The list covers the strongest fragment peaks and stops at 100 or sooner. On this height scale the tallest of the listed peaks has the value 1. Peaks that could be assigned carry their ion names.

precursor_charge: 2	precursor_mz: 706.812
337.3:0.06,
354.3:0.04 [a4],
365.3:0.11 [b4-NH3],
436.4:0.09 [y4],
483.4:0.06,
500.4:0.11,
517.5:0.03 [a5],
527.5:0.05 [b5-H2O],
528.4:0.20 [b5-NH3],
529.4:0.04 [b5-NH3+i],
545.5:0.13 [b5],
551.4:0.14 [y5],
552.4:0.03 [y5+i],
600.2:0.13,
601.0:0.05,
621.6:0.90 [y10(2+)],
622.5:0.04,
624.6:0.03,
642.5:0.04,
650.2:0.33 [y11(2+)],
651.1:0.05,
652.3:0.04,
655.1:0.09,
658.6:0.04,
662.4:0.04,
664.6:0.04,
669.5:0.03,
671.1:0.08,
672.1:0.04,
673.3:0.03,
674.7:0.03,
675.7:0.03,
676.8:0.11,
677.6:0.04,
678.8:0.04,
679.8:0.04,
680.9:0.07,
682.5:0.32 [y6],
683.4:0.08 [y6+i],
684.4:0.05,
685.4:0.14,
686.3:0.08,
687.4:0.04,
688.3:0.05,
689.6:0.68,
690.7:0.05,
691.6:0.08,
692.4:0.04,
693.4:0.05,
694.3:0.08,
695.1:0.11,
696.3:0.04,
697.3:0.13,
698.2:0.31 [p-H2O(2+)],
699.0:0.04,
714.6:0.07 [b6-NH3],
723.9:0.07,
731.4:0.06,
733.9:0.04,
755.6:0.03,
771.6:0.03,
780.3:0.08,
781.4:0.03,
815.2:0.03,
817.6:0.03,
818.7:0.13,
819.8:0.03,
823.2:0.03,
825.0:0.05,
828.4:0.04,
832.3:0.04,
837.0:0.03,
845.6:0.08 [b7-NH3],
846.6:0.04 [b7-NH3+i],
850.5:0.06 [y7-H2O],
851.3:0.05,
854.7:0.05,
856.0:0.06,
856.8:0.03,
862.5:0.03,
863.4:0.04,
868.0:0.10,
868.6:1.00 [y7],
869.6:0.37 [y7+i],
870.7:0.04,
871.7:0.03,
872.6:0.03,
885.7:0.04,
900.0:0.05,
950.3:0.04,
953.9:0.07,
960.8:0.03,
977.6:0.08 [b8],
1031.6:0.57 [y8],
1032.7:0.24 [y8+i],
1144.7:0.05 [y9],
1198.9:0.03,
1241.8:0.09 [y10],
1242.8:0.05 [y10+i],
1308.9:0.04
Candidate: NGPLYWMDSSDK
Reliability: very high
Calculated monoisotopic mass: 1411.6078 Da | Observed mass: 1411.609 Da | Order taken from the database: S9-K12

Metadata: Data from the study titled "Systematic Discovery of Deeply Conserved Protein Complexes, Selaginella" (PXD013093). This sample is of Selaginella moellendorffii origin. Sample details: run type: fraction series; material: green tissue; extract: native protein extract, size exclusion chromatography; fraction: SEC fraction 23. Protease used: trypsin. Spectra were acquired on Orbitrap Fusion Lumos. Fragment masses are of low resolution, good to about 0.5 m/z.